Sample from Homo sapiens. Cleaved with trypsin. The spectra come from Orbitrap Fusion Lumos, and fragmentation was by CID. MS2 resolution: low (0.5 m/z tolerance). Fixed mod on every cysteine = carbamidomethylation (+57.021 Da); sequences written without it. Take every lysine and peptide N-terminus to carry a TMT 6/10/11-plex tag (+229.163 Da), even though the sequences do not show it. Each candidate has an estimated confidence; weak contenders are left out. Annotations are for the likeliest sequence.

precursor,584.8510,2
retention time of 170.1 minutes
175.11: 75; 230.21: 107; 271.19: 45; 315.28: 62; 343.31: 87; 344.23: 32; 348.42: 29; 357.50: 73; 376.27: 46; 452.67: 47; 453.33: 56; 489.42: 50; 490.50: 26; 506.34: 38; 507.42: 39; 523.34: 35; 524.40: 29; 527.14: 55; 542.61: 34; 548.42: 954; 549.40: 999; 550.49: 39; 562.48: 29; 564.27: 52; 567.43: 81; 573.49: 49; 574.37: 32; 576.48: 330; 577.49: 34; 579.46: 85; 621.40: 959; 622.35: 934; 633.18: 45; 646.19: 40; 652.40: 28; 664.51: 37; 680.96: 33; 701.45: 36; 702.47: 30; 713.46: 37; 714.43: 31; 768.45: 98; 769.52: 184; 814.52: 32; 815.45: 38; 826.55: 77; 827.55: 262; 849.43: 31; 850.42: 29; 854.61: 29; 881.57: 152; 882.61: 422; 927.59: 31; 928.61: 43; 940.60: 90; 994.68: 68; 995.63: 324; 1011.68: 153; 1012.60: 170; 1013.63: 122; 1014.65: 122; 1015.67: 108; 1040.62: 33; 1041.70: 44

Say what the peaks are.
175.11 y1+
548.42 y4+
826.55 y6+
343.31 b1+
506.34 b2+
621.40 b3+
768.45 b4+
881.57 b5+
994.68 b6+
271.19 y2-NH3+
315.28 a1+

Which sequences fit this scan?
* IYDFLIR [fairly confident, 95%]